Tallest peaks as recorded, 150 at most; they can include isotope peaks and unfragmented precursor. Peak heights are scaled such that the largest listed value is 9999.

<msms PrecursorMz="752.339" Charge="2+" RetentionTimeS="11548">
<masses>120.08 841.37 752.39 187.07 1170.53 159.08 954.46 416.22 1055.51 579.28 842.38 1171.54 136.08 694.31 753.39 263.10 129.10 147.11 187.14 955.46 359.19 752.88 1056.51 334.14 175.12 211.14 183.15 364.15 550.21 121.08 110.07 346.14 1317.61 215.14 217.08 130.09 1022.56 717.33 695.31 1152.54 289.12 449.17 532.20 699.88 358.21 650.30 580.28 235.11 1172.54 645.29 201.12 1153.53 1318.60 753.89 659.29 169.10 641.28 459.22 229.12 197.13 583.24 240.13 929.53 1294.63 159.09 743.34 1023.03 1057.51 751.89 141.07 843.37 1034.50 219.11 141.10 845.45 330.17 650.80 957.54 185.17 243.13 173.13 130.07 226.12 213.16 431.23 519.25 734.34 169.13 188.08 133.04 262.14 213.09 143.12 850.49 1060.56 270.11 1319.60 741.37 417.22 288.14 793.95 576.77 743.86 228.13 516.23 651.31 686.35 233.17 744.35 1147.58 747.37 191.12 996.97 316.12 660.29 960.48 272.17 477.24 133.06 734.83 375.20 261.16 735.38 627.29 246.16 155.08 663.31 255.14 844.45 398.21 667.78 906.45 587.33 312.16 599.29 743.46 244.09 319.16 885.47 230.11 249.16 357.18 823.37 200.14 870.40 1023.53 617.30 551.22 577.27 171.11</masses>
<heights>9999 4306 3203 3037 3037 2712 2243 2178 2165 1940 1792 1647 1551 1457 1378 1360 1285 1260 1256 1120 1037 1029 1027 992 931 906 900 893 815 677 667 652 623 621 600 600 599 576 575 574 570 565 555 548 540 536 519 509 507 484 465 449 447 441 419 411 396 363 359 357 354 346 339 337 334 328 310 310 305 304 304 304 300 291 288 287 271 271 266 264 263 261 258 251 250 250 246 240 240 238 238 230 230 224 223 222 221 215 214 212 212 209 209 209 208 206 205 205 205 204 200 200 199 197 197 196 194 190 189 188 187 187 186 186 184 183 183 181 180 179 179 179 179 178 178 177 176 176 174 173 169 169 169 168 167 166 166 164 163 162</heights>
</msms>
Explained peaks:
- 120.08: imm F
- 121.08: imm F isotope
- 129.10: y(1)-H2O+
- 130.09: y(1)-NH3+
- 136.08: imm Y
- 147.11: y(1)+
- 155.08: internal GP
- 159.08: a(2)+
- 187.07: b(2)+
- 187.14: internal TL-CO
- 188.08: b(2)+ isotope
- 191.12: internal AF-CO
- 197.13: internal TL-H2O
- 213.09: internal PD
- 215.14: internal TL
- 217.08: internal DT
- 219.11: internal AF
- 233.17: internal LF-CO
- 235.11: internal FD-CO
- 261.16: internal LF
- 262.14: y(2)+
- 263.10: internal FD
- 270.11: internal GPD
- 312.16: internal DTL-H2O
- 330.17: internal DTL
- 334.14: b(3)+
- 346.14: internal FDT-H2O
- 359.19: y(3)+
- 364.15: internal FDT
- 398.21: y(4)-H2O+
- 416.22: y(4)+
- 417.22: y(4)+ isotope
- 449.17: b(4)+
- 477.24: internal FDTL
- 519.25: y(9)-H2O++
- 550.21: b(5)+
- 576.77: y(10)-H2O++
- 577.27: y(10)-H2O++ isotope
- 579.28: y(5)+
- 580.28: y(5)+ isotope
- 645.29: b(6)-H2O+
- 650.30: y(11)-H2O++
- 650.80: y(11)-H2O++ isotope
- 651.31: y(11)-H2O++ 2nd isotope
- 694.31: y(6)+
- 695.31: y(6)+ isotope
- 743.34: precursor-H2O++
- 823.37: y(7)-H2O+
- 841.37: y(7)+
- 842.38: y(7)+ isotope
- 954.46: y(8)+
- 955.46: y(8)+ isotope
- 1055.51: y(9)+
- 1056.51: y(9)+ isotope
- 1057.51: y(9)+ 2nd isotope
- 1170.53: y(10)+
- 1171.54: y(10)+ isotope
- 1172.54: y(10)+ 2nd isotope
- 1317.61: y(11)+
Match: DAFDTLFDYGPDK
Conf.: confident, 99%
Could also be: none
Calculated monoisotopic mass: 1502.6565 Da; Intensity explained: 66%; Backbone bonds with an ion: 11 of 12; Source protein: Paralyzed arrest at two-fold protein 6 (pat-6, O16785); Position in protein: 252-264; Species: Caenorhabditis elegans; Stretches of unproven order: D1-A2

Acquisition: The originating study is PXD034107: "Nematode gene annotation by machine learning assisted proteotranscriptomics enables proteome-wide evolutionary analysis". Sampled organism(s): Caenorhabditis elegans. Proteotranscriptomics study combining RNA sequencing with mass spectrometry proteomics and machine learning quality control to improve gene annotations across many nematode species. Protein extracts from each species were separated by SDS-PAGE and each lane was cut into eight gel slices, which were measured separately. Conditions of this sample: fraction: gel slice 7. Cleaved with trypsin. Run on Q Exactive, fragmented with HCD.